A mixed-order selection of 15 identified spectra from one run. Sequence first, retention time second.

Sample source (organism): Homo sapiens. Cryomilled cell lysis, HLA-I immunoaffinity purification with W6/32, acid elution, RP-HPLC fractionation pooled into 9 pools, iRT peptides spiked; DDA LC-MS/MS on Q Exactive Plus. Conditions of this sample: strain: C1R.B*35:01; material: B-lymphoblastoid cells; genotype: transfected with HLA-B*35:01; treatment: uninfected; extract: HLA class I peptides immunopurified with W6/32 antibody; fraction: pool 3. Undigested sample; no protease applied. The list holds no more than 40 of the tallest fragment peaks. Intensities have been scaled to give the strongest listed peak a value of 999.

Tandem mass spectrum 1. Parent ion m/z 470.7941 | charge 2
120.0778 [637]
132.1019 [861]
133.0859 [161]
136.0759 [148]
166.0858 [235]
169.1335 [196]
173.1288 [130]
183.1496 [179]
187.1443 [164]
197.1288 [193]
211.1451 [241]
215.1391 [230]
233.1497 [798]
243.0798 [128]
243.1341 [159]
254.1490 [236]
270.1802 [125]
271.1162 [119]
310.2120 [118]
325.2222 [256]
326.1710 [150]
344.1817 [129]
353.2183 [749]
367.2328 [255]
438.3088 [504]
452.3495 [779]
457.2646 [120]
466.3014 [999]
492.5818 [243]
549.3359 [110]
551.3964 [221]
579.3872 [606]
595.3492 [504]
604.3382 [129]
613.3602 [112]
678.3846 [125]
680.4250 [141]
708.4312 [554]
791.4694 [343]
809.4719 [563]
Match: IPGVVIETL (high)
Assignments:
y1: 132.10
y2: 233.15
b2: 211.15
b4: 367.23
b5: 466.30
b6: 579.39
b7: 708.43
b8: 809.47
y2-H2O: 215.14
y3-H2O: 344.18
y4-H2O: 457.26
b8-H2O: 791.47
a2: 183.15
a5: 438.31
int IE: 243.13
int PGV: 254.15
int PGVV: 353.22
int PGVVIE: 595.35
RT: 73.1 min

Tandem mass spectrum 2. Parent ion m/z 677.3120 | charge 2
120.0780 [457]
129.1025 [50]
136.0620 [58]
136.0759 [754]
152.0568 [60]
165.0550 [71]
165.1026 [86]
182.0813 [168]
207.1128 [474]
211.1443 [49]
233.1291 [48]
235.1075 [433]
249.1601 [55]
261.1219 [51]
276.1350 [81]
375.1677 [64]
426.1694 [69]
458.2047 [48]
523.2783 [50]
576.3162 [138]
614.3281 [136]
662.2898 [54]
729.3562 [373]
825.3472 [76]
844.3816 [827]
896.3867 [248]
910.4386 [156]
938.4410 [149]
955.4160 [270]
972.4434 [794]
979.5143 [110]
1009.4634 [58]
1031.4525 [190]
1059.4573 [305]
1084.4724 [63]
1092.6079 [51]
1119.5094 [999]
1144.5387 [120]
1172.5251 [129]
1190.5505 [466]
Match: YAFQDDRYLY (high)
Assignments:
y1: 182.08
y4: 614.33
y5: 729.36
y6: 844.38
y7: 972.44
y8: 1119.51
y9: 1190.55
b2: 235.11
b7: 896.39
b8: 1059.46
b9: 1172.53
y7-NH3: 955.42
a2: 207.11
a8: 1031.45
a9: 1144.54
int FQ: 276.14
imm(F): 120.08
imm(Y): 136.08
RT: 54.0 min

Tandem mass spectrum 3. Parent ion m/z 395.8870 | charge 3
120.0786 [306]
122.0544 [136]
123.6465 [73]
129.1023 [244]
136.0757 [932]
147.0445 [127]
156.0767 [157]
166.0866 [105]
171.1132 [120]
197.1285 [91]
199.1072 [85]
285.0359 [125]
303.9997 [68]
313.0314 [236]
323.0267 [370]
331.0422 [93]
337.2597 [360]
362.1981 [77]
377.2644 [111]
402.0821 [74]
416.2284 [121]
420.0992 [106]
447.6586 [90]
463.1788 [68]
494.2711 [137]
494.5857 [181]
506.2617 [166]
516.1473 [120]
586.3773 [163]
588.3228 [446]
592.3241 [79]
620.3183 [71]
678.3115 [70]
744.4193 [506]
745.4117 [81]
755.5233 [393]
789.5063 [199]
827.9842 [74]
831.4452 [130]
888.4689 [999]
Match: TPVGSGVYRLH (high)
Assignments:
y1: 156.08
y4: 588.32
y6: 744.42
y7: 831.45
y7++: 416.23
y8: 888.47
y9++: 494.27
y10+++: 362.20
b2: 199.11
a2: 171.11
int PV: 197.13
imm(Y): 136.08
RT: 30.7 min

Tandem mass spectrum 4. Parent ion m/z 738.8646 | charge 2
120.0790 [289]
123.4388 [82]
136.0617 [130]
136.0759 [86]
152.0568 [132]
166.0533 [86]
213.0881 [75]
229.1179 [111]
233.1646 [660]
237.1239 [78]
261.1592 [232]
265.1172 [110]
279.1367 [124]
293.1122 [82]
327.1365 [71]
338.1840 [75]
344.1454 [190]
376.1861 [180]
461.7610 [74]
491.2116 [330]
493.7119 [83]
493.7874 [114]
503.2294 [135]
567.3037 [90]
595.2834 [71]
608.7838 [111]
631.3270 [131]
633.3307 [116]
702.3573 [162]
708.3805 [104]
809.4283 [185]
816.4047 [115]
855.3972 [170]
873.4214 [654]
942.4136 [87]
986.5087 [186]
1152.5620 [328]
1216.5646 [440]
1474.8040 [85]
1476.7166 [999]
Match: FLDDLGNAKSHLM[+15.9949] (high)
Assignments:
y1: 166.05
y2: 279.14
y4: 503.23
y5: 631.33
y6: 702.36
y7: 816.40
y8: 873.42
y9: 986.51
y11: 1216.56
y11++: 608.78
b2: 261.16
b3: 376.19
b4: 491.21
y8-CH4SO: 809.43
y11-CH4SO: 1152.56
a2: 233.16
precursor: 1476.72
int LD: 229.12
int SHL: 338.18
int LDD: 344.15
imm(F): 120.08
RT: 43.6 min

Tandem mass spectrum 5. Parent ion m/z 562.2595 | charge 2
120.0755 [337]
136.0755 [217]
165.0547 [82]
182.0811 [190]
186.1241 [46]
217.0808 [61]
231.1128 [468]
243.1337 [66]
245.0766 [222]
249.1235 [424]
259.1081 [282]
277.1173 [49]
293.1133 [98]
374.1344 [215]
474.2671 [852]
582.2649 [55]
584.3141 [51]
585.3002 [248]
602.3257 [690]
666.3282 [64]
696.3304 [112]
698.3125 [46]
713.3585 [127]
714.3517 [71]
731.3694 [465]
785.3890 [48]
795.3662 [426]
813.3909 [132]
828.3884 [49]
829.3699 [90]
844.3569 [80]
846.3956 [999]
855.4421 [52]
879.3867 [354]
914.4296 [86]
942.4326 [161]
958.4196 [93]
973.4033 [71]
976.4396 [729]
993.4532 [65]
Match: FPGRPEEEY (high)
Assignments:
y1: 182.08
y7: 879.39
y8: 976.44
b7: 813.39
b8: 942.43
y2-H2O: 293.11
y8-H2O: 958.42
imm(Y): 136.08
Probable co-eluting peptide: EFDEQGREL [z=2] - b2 277.12, y4 474.27, y5 602.33, y6 731.37, y7 846.40
RT: 34.5 min

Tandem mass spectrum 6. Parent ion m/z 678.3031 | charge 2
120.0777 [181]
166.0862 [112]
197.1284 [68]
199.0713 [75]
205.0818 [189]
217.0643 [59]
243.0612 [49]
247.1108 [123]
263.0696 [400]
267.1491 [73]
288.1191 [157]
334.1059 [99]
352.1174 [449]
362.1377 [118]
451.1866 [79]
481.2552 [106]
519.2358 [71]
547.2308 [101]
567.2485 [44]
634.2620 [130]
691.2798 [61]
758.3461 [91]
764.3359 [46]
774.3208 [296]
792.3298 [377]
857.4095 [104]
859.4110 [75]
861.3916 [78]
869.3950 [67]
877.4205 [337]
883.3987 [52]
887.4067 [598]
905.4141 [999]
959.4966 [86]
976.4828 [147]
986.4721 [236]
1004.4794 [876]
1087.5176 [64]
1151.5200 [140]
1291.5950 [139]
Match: FFDHSGTLVM[+15.9949]DA (high)
Assignments:
y2: 205.08
y3: 352.12
y4: 451.19
b4: 547.23
b5: 634.26
b6: 691.28
b7: 792.33
b8: 905.41
b9: 1004.48
b10: 1151.52
y3-CH4SO: 288.12
y3-H2O: 334.11
b7-H2O: 774.32
b8-H2O: 887.41
b9-H2O: 986.47
b10-CH4SO: 1087.52
a2: 267.15
a4: 519.24
a7: 764.34
a8: 877.42
a9: 976.48
int VM[+15.9949]: 247.11
int M[+15.9949]D: 263.07
int VM[+15.9949]D: 362.14
RT: 48.3 min

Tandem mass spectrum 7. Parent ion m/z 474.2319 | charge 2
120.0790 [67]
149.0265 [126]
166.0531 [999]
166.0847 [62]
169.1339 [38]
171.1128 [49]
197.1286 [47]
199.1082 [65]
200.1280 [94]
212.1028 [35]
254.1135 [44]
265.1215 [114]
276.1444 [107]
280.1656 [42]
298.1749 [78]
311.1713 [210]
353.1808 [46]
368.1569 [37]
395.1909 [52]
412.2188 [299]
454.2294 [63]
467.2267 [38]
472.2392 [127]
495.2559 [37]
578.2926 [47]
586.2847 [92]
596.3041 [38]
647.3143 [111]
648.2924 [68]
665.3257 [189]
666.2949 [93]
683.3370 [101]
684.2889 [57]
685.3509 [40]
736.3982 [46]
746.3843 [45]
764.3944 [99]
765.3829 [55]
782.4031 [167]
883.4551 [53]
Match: TPVNPSSVM[+15.9949] (high)
Assignments:
y1: 166.05
y2: 265.12
b2: 199.11
b3: 298.17
b4: 412.22
b6: 596.30
b7: 683.34
b8: 782.40
y5-CH4SO: 472.24
y6-CH4SO: 586.28
y7-CH4SO: 685.35
b3-H2O: 280.17
b4-NH3: 395.19
b6-H2O: 578.29
b7-H2O: 665.33
b8-H2O: 764.39
b8-NH3: 765.38
a2: 171.11
int PV-CO: 169.13
int PV: 197.13
int NP: 212.10
int PVN: 311.17
int PVNPS: 495.26
RT: 31.3 min

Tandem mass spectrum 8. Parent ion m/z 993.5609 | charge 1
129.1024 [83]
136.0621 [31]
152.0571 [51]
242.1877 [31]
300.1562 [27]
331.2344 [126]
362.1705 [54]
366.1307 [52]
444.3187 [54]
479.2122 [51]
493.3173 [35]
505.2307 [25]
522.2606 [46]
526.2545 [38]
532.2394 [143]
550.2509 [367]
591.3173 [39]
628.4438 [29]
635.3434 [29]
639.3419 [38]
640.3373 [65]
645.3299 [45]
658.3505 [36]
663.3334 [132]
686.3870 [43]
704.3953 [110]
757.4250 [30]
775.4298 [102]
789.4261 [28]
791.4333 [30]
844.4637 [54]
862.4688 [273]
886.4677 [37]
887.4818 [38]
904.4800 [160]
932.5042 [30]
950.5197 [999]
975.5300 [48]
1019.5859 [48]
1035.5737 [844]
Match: SYDLAIKAI (fairly high)
Assignments:
y3: 331.23
y4: 444.32
y6: 628.44
b3: 366.13
b4: 479.21
b5: 550.25
b6: 663.33
b7: 791.43
b8: 862.47
b5-H2O: 532.24
b6-H2O: 645.33
b8-H2O: 844.46
a5: 522.26
a6: 635.34
int DLA: 300.16
RT: 52.4 min

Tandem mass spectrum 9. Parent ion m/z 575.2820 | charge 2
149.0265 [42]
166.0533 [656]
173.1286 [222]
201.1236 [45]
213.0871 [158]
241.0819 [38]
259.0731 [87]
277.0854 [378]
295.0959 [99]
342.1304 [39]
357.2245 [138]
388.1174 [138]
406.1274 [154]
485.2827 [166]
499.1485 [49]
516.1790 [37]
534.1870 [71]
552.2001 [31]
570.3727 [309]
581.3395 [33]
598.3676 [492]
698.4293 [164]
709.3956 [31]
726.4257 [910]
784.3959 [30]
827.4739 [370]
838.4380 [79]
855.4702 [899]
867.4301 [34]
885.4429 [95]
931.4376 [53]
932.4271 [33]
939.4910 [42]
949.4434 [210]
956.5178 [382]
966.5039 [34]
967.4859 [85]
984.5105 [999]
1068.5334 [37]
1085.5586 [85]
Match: TVRQIQEEM[+15.9949] (high)
Assignments:
y1: 166.05
y2: 295.10
y4: 552.20
y7: 949.44
b2: 201.12
b3: 357.22
b4: 485.28
b5: 598.37
b6: 726.43
b7: 855.47
b8: 984.51
y2-H2O: 277.09
y3-H2O: 406.13
y4-H2O: 534.19
y7-CH4SO: 885.44
y7-H2O: 931.44
b5-NH3: 581.34
b6-NH3: 709.40
b7-NH3: 838.44
b8-H2O: 966.50
b8-NH3: 967.49
a2: 173.13
a5: 570.37
a6: 698.43
a7: 827.47
a8: 956.52
RT: 22.7 min

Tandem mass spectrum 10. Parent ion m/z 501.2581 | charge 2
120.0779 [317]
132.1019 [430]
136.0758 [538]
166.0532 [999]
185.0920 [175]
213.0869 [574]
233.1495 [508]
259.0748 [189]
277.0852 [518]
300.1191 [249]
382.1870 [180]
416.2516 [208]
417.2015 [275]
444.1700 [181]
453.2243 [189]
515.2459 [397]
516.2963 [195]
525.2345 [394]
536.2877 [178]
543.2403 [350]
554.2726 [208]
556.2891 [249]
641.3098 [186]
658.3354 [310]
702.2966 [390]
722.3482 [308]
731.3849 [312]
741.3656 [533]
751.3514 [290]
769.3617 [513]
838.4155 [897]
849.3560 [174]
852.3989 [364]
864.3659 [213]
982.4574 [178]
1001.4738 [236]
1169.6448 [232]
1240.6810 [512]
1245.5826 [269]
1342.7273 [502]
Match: FPHATSQTL (high)
Assignments:
y1: 132.10
y2: 233.15
b3: 382.19
b4: 453.22
b5: 554.27
b6: 641.31
b7: 769.36
b7-H2O: 751.35
b8-H2O: 852.40
a7: 741.37
RT: 33.1 min

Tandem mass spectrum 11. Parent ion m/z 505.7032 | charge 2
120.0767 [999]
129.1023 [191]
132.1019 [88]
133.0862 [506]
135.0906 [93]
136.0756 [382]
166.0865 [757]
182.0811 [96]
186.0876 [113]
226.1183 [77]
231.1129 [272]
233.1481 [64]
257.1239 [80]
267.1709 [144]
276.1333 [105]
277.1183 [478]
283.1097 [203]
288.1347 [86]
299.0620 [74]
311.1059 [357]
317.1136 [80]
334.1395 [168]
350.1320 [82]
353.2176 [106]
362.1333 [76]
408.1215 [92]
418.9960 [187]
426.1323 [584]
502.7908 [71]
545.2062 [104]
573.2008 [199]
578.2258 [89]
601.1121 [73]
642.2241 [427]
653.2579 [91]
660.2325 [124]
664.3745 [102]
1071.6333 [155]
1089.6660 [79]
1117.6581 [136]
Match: M[+15.9949]YDFSGQF (high)
Assignments:
y1: 166.09
b2: 311.11
b3: 426.13
b4: 573.20
b5: 660.23
y2-H2O: 276.13
y2-NH3: 277.12
y3-NH3: 334.14
b3-CH4SO: 362.13
b3-H2O: 408.12
b5-H2O: 642.22
b6-CH4SO: 653.26
a2: 283.11
a4: 545.21
int GQ: 186.09
int DFS: 350.13
imm(Y): 136.08
RT: 59.9 min

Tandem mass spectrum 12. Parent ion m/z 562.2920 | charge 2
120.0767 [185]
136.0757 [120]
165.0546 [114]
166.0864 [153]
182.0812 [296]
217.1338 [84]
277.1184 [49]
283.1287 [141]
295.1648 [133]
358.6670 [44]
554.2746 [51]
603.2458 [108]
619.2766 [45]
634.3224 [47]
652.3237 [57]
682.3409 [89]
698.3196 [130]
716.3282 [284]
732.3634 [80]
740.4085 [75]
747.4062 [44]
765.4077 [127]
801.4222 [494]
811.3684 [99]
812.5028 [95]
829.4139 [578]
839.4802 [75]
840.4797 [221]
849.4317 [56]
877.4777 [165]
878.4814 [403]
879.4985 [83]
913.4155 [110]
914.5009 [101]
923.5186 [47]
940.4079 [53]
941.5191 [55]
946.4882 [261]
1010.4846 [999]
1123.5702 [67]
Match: IPM[+15.9949]DDKLLY (fairly high)
Assignments:
y1: 182.08
y2: 295.16
y8: 1010.48
b6: 716.33
b6++: 358.67
b7: 829.41
y7-CH4SO: 849.43
y8-CH4SO: 946.49
b6-H2O: 698.32
b7-CH4SO: 765.41
precursor: 1123.57
int PM[+15.9949]DDK: 603.25
imm(Y): 136.08
RT: 45.9 min

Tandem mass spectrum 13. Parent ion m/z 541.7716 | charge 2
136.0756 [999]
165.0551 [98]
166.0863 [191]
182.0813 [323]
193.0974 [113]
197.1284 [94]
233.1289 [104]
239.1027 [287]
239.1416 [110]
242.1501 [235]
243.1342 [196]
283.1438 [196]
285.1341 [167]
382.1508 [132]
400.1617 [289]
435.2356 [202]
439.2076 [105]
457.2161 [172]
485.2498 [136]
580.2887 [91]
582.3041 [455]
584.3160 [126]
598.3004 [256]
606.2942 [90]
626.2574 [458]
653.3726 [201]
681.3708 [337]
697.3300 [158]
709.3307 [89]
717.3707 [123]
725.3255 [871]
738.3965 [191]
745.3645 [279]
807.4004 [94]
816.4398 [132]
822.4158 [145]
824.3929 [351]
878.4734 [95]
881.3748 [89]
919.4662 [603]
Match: YPLSHFVGY (high)
Assignments:
y1: 182.08
y2: 239.10
y6: 709.33
y7: 822.42
y8: 919.47
b5: 598.30
b6: 745.36
b5-H2O: 580.29
a2: 233.13
a6: 717.37
int PLSH: 435.24
int LSHF: 485.25
int PLSHF: 582.30
int PLSHFV: 681.37
imm(Y): 136.08
RT: 52.8 min

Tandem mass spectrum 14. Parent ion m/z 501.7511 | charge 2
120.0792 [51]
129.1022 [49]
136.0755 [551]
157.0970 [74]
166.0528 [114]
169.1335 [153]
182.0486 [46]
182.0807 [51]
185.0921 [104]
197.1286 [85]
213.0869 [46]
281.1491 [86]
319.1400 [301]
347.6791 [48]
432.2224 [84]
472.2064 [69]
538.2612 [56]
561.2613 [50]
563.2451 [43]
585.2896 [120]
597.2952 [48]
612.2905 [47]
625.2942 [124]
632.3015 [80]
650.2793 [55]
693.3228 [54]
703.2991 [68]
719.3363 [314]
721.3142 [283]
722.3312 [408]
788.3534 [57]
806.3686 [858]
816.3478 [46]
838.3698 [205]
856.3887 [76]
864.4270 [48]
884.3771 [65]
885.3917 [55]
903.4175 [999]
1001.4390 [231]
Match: VPSSAELHY (high)
Assignments:
y1: 182.08
y2: 319.14
y3: 432.22
y4: 561.26
y5: 632.30
y6: 719.34
y7: 806.37
y8: 903.42
b2: 197.13
y7-H2O: 788.35
a2: 169.13
int PS-CO: 157.10
int PS: 185.09
int PSSAE: 472.21
int PSSAEL: 585.29
imm(Y): 136.08
RT: 35.0 min

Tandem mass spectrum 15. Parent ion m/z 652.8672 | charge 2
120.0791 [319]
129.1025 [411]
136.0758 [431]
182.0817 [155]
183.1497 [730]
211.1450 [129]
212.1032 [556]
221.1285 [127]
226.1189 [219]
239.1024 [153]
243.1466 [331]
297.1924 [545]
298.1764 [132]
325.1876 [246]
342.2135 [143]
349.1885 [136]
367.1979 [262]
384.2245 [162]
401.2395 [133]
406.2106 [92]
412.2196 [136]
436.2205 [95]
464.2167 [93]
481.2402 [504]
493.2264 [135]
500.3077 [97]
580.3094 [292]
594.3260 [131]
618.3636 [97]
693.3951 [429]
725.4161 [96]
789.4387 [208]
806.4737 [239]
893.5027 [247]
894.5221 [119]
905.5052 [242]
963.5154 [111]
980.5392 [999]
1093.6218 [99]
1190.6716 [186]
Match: GGPISSILVNKYG (high)
Assignments:
y2: 239.10
y3: 367.20
y4: 481.24
y5: 580.31
y6: 693.40
y7: 806.47
y8: 893.50
y9: 980.54
y10: 1093.62
y11: 1190.67
b3: 212.10
b4: 325.19
b5: 412.22
b8: 725.42
y3-H2O: 349.19
y4-NH3: 464.22
y7-NH3: 789.44
y9-NH3: 963.52
b7-H2O: 594.33
a4: 297.19
a5: 384.22
int PI-CO: 183.15
int PI: 211.15
int NK: 243.15
int PIS: 298.18
int VNK: 342.21
int ISSI: 401.24
int NKY: 406.21
imm(Y): 136.08
RT: 52.5 min